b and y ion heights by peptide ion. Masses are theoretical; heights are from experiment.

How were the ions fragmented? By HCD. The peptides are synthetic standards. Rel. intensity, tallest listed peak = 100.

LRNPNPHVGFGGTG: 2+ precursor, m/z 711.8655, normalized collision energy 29
177.087	5	y2
270.192	13	b2
384.235	22	b3
415.225	75	b7 2+
438.198	11	y5
464.759	39	b8 2+
493.270	54	b9 2+
495.220	32	y6
566.804	44	b10 2+
594.288	28	y7
595.331	100	b5
623.826	42	b12 2+
674.349	24	b13 2+
731.347	13	y8
828.400	30	y9
829.443	57	b7
928.511	68	b8
985.533	14	b9
1039.496	15	y11
1153.538	13	y12

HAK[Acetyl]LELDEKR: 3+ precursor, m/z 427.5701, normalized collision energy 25
152.111	7	y2 2+
175.119	12	y1
190.108	5	b3 2+
209.103	15	b2
216.632	31	y3 2+
246.650	6	b4 2+
274.145	16	y4 2+
303.214	21	y2
311.171	20	b5 2+
330.687	56	y5 2+
367.713	2	b6 2+
379.209	51	b3
395.209	5	y6 2+
425.227	1	b7 2+
432.257	34	y3
451.751	4	y7 2+
492.293	62	b4
536.803	18	y8 2+
547.283	100	y4
572.322	33	y9 2+
621.336	90	b5
660.367	52	y5
734.420	6	b6
789.410	14	y6
849.446	20	b7
902.494	6	y7
978.489	4	b8

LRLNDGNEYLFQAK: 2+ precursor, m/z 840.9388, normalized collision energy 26
147.113	26	y1
218.150	51	y2
270.192	7	b2
346.208	35	y3
456.730	5	b8 2+
493.277	49	y4
497.319	7	b4
538.262	18	b9 2+
594.804	24	b10 2+
606.361	17	y5
612.346	100	b5
668.338	12	b11 2+
732.367	9	b12 2+
767.886	24	b13 2+
769.424	17	y6
783.411	6	b7
784.397	7	y13 2+
898.467	5	y7
912.453	35	b8
1069.531	69	y9
1075.517	44	b9
1184.558	3	y10
1188.601	72	b10
1335.669	45	b11
1411.685	6	y12
1463.728	28	b12
1534.765	17	b13

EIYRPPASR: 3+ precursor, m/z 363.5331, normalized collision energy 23
215.624	2	y4 2+
262.151	3	y2
264.150	12	y5 2+
333.188	6	y3
342.201	43	y6 2+
423.733	100	y7 2+
430.241	16	y4
480.275	3	y8 2+
527.294	10	y5

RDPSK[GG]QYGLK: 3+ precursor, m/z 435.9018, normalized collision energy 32
147.113	36	y1
260.197	8	y2
272.135	100	b2
317.218	32	y3
369.188	9	b3
456.220	21	b4
480.282	44	y4
517.785	11	y8 2+
608.340	19	y5
698.358	5	b5
826.417	3	b6
850.478	3	y6
937.510	6	y7

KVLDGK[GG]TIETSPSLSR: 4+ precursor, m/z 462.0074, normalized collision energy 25
175.119	2	y1
188.121	2	y3 2+
228.171	3	b2
262.151	14	y2
280.164	100	y5 2+
323.680	4	y6 2+
341.255	9	b3
375.235	25	y3
378.224	5	b6 2+
428.748	4	b7 2+
456.282	12	b4
461.921	3	b12 3+
462.267	91	y4
485.290	7	b8 2+
513.303	5	b5
549.811	9	b9 2+
559.320	92	y5
600.335	12	b10 2+
643.851	13	b11 2+
646.352	7	y6
735.894	1	b13 2+
747.400	5	y7
755.441	4	b6
856.489	4	b7
876.442	3	y8
969.573	3	b8
1098.615	2	b9

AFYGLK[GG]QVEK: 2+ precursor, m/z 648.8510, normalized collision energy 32
147.113	14	y1
219.113	38	b2
276.155	11	y2
375.224	9	y3
382.176	4	b3
429.756	7	y6 2+
439.198	8	b4
458.267	6	y7 2+
503.282	19	y4
511.277	10	b8 2+
539.798	44	y8 2+
552.282	2	b5
613.332	6	y9 2+
745.420	41	y5
794.420	2	b6
858.504	22	y6
915.526	100	y7
922.478	1	b7
1021.547	4	b8
1078.589	67	y8
1150.589	1	b9
1225.658	2	y9